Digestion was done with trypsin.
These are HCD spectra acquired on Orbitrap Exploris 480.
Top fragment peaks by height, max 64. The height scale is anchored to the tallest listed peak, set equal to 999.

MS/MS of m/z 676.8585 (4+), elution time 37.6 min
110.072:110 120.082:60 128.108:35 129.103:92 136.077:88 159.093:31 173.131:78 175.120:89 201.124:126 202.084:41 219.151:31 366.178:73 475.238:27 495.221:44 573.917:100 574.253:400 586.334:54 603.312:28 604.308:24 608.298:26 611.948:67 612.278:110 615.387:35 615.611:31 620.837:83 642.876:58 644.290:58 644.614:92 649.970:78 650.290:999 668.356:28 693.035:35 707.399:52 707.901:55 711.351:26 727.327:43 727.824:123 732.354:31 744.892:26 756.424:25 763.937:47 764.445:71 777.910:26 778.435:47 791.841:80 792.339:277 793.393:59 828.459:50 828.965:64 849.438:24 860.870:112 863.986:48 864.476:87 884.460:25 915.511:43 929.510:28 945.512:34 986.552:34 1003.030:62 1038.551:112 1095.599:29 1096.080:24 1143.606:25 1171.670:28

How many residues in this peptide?
24 residues long.

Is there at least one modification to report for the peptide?
No modifications to list.

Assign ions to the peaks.
* 175.120 = y1
* 615.387 = y5
* 778.435 = y6
* 915.511 = y7
* 986.552 = y8
* 1171.670 = y10
* 586.334 = y10 2+
* 642.876 = y11 2+
* 707.399 = y12 2+
* 763.937 = y13 2+
* 828.459 = y14 2+
* 863.986 = y15 2+
* 945.512 = y16 2+
* 1003.030 = y17 2+
* 1038.551 = y18 2+
* 201.124 = b2
* 1143.606 = y20-NH3 2+
* 173.131 = a2
* 110.072 = H immonium
* 136.077 = Y immonium
* 707.901 = y12 2+ isotope
* 764.445 = y13 2+ isotope
* 828.965 = y14 2+ isotope

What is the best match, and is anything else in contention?
VTSNNIADYAELELGKAHYVVLER 99%

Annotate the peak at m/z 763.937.
m/z 763.937 is due to y13 2+, that is, the last 13 residues (LELGKAHYVVLER), charge 2+.

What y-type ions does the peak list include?
y1, y5, y6, y7, y8, y10, y11, y12, y13, y14, y15, y16, y17 and y18.

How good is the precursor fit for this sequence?
Computed m/z 676.8540, giving +6.7 ppm error.